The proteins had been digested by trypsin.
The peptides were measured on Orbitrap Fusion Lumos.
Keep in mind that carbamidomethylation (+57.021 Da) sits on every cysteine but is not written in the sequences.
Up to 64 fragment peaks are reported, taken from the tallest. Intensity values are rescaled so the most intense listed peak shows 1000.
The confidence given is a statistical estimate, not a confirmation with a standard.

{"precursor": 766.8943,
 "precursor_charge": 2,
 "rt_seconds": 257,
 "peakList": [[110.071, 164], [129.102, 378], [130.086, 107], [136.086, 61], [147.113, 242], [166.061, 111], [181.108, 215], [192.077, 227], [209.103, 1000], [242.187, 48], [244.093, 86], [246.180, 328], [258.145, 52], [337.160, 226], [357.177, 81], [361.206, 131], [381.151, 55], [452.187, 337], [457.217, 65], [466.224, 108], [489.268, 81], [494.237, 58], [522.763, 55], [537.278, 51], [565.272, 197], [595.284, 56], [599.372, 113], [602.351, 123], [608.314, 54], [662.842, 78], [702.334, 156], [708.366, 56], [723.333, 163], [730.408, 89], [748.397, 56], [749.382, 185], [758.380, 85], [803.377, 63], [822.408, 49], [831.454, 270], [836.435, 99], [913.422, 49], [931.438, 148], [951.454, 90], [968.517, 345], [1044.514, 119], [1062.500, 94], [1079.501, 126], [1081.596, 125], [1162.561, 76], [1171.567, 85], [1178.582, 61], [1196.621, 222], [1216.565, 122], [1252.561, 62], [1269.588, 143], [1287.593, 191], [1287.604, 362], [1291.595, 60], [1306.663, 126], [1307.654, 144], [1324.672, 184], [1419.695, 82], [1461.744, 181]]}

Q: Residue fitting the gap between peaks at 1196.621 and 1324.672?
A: Observed difference: 128.051. Matching residue: glutamine (Q). Residue mass: 128.059.

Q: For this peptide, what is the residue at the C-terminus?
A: That is lysine (K).

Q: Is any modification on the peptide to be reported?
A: Negative.

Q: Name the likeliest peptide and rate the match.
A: AHQDIHTQLQDVK, firm

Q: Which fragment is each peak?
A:
  110.071 imm. H
  129.102 y1-18
  130.086 y1-17
  147.113 y1
  181.108 a2
  209.103 b2
  244.093 int(QD)
  246.180 y2
  337.160 b3
  357.177 int(QDI)
  361.206 y3
  381.151 int(HQD)
  452.187 b4
  457.217 b8-18^2
  466.224 b8^2
  489.268 y4
  494.237 int(HQDI)
  522.763 b9^2
  537.278 a5
  565.272 b5
  602.351 y5
  662.842 y11^2
  702.334 b6
  730.408 y6
  758.380 prec-17^2
  803.377 b7
  831.454 y7
  913.422 b8-18
  931.438 b8
  968.517 y8
  1044.514 b9
  1081.596 y9
  1196.621 y10
  1269.588 b11-18
  1287.604 b11
  1306.663 y11-18
  1307.654 y11-17
  1324.672 y11
  1461.744 y12

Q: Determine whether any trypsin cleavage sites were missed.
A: No site was missed.

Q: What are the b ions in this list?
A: b2, b3, b4, b5, b6, b7, b8, b9 and b11.

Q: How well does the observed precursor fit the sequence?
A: The computed m/z is 766.8944; the error is therefore -0.2 ppm.